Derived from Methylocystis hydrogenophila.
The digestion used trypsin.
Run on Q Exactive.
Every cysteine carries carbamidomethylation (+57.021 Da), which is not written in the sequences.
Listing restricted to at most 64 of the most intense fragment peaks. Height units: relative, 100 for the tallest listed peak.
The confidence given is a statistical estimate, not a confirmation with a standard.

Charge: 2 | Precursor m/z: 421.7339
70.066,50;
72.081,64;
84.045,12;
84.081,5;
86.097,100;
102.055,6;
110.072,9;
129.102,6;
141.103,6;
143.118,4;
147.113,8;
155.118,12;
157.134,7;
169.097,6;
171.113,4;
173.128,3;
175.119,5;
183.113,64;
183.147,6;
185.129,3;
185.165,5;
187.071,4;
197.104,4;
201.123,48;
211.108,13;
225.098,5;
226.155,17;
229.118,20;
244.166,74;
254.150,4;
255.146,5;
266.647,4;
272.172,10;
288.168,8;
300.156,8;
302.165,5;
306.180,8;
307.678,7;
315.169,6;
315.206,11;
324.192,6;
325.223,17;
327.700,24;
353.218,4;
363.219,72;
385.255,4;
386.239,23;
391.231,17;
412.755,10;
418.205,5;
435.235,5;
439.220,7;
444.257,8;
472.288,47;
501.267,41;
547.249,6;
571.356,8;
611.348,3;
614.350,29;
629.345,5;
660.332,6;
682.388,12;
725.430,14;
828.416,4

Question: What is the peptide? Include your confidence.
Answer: EVLDAAPK (confident, 99%)

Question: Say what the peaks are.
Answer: {"immonium P": 70.066, "immonium V": 72.081, "immonium E-H2O": 84.045, "immonium K-NH3": 84.081, "immonium L/I": 86.097, "a1": 102.055, "y1-H2O": 129.102, "int. AP-CO": 141.103, "y1": 147.113, "int. AP": 169.097, "int. DA": 187.071, "a2": 201.123, "b2-H2O": 211.108, "y2-H2O": 226.155, "b2": 229.118, "y2": 244.166, "int. LDA": 300.156, "y6^2": 307.678, "y3": 315.206, "b3-H2O": 324.192, "y4": 386.239, "b4-H2O": 439.220, "y5": 501.267, "y6": 614.350}

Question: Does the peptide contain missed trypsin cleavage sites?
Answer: No, none.

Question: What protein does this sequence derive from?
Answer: TetR family transcriptional regulator (EHO51_07085, A0A3G8M3K9, Methylocystis rosea), residues 63 to 70.

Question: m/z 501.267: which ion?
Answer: That peak, m/z 501.267, is y5: the last 5 residues (DAAPK), charge 1+.